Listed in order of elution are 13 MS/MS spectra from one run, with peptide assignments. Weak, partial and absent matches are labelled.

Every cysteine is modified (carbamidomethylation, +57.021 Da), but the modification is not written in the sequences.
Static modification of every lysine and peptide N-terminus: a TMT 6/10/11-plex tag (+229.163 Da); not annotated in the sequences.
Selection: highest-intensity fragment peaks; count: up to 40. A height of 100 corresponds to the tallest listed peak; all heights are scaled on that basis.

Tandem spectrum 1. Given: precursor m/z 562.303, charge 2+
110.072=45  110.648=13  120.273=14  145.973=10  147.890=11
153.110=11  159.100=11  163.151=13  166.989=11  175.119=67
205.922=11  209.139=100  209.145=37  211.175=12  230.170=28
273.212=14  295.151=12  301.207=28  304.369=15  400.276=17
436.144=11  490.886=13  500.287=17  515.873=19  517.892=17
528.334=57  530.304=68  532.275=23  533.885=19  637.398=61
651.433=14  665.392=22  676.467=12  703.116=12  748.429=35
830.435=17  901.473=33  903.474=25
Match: AVQHM[Oxidation]HR
Chance of being right: 98%
Molecular formula: C44[13C]4H79N16[15N]O12S
Assignments: 530.304 parent-CH4SO^2, 175.119 y1, 637.398 a4, 528.334 b3, 110.072 H immonium, 748.429 b5-CH4SO, 301.207 b1, 230.170 tag ion, 532.275 y4-CH4SO, 665.392 b4, 400.276 b2, 273.212 a1, 295.151 y2-NH3

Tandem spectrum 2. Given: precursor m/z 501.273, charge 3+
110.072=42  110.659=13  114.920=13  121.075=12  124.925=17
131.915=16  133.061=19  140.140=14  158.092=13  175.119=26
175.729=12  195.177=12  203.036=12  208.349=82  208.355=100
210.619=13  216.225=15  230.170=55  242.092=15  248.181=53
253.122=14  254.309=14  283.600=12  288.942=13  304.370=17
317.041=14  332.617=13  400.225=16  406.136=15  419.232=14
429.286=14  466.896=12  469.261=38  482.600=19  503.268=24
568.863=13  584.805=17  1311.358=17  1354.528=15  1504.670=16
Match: no peptide assigned

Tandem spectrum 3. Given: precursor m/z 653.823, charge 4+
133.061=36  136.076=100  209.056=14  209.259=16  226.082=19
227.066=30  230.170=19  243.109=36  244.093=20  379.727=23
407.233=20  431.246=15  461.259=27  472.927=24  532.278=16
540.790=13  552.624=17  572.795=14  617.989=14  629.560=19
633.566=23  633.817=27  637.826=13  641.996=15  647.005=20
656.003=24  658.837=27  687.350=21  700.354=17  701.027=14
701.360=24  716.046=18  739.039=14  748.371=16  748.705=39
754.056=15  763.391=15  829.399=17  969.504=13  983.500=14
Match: no peptide assigned

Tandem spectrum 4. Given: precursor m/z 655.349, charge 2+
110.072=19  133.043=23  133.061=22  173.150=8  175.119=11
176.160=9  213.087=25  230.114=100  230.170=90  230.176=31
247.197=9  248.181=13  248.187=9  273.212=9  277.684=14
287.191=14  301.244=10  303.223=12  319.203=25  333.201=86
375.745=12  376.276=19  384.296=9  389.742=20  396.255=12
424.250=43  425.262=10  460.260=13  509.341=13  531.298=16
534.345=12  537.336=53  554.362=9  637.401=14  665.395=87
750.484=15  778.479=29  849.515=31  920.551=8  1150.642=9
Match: unidentified

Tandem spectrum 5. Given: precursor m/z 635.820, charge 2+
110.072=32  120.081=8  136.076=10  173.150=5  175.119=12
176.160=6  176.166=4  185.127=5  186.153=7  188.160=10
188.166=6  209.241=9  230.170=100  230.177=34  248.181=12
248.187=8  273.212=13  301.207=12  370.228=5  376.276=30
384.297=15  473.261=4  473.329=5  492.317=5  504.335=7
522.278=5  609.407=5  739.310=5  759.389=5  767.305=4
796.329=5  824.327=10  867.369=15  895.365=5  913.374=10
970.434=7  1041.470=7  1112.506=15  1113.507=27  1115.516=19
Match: no peptide assigned

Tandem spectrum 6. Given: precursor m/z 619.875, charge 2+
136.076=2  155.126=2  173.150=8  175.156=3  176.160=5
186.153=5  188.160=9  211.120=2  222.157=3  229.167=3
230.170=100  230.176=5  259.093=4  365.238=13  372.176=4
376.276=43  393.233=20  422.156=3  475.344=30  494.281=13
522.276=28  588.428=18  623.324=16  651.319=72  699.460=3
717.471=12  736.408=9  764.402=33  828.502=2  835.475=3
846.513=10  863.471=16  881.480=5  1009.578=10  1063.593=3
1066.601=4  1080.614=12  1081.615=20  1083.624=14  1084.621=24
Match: no peptide assigned

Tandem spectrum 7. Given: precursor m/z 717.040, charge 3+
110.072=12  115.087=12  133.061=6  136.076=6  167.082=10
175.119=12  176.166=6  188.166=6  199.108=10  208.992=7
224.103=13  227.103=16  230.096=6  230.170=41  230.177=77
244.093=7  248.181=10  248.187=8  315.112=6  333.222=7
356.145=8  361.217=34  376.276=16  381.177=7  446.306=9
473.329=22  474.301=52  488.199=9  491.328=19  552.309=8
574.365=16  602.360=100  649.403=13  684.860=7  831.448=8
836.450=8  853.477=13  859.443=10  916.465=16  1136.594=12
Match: unknown

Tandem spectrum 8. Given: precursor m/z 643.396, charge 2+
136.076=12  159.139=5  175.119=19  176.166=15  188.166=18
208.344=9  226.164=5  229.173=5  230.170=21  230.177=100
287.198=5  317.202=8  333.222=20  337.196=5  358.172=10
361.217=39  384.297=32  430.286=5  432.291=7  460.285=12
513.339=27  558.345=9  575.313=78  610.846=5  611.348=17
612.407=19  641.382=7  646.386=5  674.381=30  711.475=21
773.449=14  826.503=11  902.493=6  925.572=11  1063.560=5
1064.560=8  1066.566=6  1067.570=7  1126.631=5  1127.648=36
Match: no confident match

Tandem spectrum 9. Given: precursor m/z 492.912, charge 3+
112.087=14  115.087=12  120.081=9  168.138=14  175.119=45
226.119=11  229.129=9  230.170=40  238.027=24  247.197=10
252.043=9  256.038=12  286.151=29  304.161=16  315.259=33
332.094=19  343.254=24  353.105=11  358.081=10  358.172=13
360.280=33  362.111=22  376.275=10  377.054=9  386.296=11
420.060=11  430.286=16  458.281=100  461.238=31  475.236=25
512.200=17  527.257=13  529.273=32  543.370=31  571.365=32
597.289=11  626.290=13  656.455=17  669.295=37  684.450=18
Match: unknown

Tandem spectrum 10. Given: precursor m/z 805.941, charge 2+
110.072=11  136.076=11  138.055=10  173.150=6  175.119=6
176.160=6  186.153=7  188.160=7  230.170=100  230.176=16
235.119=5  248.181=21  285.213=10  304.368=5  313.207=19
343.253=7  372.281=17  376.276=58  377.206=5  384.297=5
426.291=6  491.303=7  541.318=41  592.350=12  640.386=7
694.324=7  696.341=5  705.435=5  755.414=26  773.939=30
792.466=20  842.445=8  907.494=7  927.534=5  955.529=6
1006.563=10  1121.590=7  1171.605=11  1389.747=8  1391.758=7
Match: M[Oxidation]IDVDSLTDK
Chance of being right: 99%
Molecular formula: C63[13C]8H121N13[15N]2O24S
Assignments: 230.170 tag ion, 376.276 y1, 541.318 b3-CH4SO, 773.939 parent-CH4SO^2, 755.414 b5-CH4SO, 792.466 y5, 592.350 y3, 1171.605 b9-CH4SO, 1006.563 y7, 842.445 b6-CH4SO, 907.494 y6, 1121.590 y8, 491.303 y2, 640.386 b4-CH4SO, 955.529 b7-CH4SO, 426.291 b2-CH4SO, 705.435 y4, 377.206 b1

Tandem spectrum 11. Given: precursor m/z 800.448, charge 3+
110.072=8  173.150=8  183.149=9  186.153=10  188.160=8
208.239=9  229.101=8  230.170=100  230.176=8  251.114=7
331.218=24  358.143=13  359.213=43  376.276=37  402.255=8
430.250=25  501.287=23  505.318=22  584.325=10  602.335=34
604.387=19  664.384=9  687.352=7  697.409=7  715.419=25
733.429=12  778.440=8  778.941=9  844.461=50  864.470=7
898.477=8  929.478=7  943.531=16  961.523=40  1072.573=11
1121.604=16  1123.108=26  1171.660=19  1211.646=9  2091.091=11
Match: EAATLEVERPLPMEVEK
Chance of being right: 99%
Molecular formula: C100[13C]8H181N23[15N]2O33S
Assignments: 230.170 tag ion, 844.461 b6, 359.213 b1, 961.523 y6, 376.276 y1, 602.335 b4, 715.419 b5, 430.250 b2, 331.218 a1, 501.287 b3, 505.318 y2, 1171.660 y8, 604.387 y3, 943.531 b7, 358.143 internal PME, 733.429 y4, 1072.573 b8, 584.325 b4-H2O, 664.384 y9^2, 1211.646 b9-NH3, 778.941 y11^2 M+1, 402.255 a2, 229.101 internal PM, 898.477 b14^2, 778.440 y11^2, 864.470 y5, 697.409 b5-H2O

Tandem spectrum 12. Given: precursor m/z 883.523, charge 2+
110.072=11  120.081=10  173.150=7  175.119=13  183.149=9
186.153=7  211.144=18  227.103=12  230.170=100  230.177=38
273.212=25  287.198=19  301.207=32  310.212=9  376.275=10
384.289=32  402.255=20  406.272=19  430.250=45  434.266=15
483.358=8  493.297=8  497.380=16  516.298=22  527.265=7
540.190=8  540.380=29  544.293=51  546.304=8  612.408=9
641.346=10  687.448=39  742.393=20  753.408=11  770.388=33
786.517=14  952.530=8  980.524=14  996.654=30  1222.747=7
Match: no reliable match

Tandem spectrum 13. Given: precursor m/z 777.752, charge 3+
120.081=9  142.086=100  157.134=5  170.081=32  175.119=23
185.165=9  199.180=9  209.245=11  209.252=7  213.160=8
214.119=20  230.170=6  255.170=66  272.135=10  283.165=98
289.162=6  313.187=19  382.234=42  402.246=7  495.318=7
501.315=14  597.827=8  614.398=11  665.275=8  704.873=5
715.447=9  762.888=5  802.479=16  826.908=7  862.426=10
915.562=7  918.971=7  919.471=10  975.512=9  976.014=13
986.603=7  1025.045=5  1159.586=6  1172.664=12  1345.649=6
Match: unknown

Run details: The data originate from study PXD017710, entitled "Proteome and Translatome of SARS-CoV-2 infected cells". Organism: Homo sapiens. Recorded for this sample: run type: fraction series; material: cells; fraction: 4. Proteolytic enzyme: trypsin. Mass spectrometer Q Exactive HF, fragmentation HCD.